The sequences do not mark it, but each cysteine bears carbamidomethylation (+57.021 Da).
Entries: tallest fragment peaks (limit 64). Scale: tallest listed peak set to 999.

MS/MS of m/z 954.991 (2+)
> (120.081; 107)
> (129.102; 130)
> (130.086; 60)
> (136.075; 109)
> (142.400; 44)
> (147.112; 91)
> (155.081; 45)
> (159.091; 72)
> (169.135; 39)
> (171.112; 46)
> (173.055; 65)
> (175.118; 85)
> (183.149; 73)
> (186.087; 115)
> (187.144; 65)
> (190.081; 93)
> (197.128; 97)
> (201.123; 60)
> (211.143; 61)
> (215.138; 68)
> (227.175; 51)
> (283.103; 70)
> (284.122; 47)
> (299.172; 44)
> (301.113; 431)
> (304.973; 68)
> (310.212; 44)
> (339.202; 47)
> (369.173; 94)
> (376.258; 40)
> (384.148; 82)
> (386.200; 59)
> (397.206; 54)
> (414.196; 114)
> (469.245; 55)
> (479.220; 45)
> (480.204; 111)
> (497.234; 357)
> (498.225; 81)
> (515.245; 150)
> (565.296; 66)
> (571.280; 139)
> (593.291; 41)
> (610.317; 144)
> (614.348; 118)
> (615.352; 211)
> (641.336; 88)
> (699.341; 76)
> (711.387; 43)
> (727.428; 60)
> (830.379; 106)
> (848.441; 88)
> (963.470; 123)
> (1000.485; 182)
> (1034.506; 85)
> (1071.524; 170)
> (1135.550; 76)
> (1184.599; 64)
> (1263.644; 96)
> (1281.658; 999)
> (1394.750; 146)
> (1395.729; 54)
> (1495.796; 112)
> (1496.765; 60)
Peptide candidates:
  DGQLTLPLAGIMQHDATK (confidence 99%)
Modifications: none; Formula: C82H137N23O27S; Monoisotopic mass: 1907.9775 Da; Share of listed intensity explained: 65%; Backbone bonds with an ion: 12 of 17; Measured neutral mass: 1907.967 Da
Ion assignments: y1 at 147.112, y5 at 571.280, y6 at 699.341, y7 at 830.379, y9 at 1000.485, y10 at 1071.524, y11 at 1184.599, y12 at 1281.658, y12(2+) at 641.336, y13 at 1394.750, y14 at 1495.796, b2 at 173.055, b3 at 301.113, b4 at 414.196, b5 at 515.245, y1-H2O at 129.102, y1-NH3 at 130.086, y12-H2O at 1263.644, b3-H2O at 283.103, b5-H2O at 497.234, b6-H2O at 610.317, a4 at 386.200, GI internal at 171.112, LP-CO internal at 183.149, GQ internal at 186.087, LT-CO internal at 187.144, LT-H2O internal at 197.128, LP internal at 211.143, LT internal at 215.138, GQL internal at 299.172, PLAG internal at 339.202

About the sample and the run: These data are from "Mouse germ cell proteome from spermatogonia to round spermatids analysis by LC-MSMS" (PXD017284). The sample was obtained from Mus musculus. Recorded for this sample: material: male germ cells; fraction: fraction 4. The peptides come from proteins digested with trypsin. The mass spectrometer used was Q Exactive HF, with HCD as the fragmentation method.